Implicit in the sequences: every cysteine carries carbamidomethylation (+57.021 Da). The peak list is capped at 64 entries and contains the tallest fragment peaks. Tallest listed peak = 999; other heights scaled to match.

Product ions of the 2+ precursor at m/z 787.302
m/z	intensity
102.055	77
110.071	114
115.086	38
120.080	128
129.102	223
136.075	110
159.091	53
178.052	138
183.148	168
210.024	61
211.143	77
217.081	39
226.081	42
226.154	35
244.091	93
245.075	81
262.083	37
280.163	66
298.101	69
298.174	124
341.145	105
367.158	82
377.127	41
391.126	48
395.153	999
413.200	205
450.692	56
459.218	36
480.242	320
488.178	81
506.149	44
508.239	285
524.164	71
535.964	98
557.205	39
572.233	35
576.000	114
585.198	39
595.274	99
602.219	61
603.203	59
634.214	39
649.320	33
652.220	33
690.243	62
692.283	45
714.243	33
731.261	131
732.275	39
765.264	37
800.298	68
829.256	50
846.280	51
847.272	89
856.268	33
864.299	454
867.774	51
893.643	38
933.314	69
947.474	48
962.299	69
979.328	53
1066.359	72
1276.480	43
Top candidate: [Gln->pyro-Glu]-QADPLSDPDQM[Oxidation]NED
Conf.: 99%
Also possible: none
Mods: cyclisation to pyroglutamate on the N-terminus and oxidation on M11 | Intensity explained: 69% | Protein match: Pro-glucagon (GCG, P01275) | Protein positions: 37-50 | Protein's organism: Homo sapiens | Measured neutral mass: 1572.589 Da | Order not fixed by the main ion series: Q1-D3, P8-D9, N12-D14
Peak identities:
mz,ion
102.055,imm E
183.148,internal PL-28
211.143,internal PL
244.091,internal DQ
245.075,y2-18
262.083,internal M[Oxidation]N
280.163,internal PLS-18
298.101,b3
298.174,internal PLS
341.145,internal PDQ
367.158,a4
377.127,y3
391.126,internal DQM[Oxidation]
395.153,b4
413.200,internal DPLS
480.242,a5
488.178,internal PDQM[Oxidation]
506.149,y4-18
508.239,b5
524.164,y4
595.274,b6
602.219,internal PDQM[Oxidation]N
634.214,y5-18
652.220,y5
692.283,b7-18
731.261,internal PDQM[Oxidation]NE
800.298,y7-64
846.280,y7-18
847.272,y7-17
864.299,y7
962.299,y8-17
979.328,y8
1066.359,y9
1276.480,y11

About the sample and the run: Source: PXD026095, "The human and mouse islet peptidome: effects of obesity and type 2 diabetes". The study's record names Homo sapiens and Mus musculus. Data were acquired on peptides that had not been treated with a protease. MS used: Q Exactive.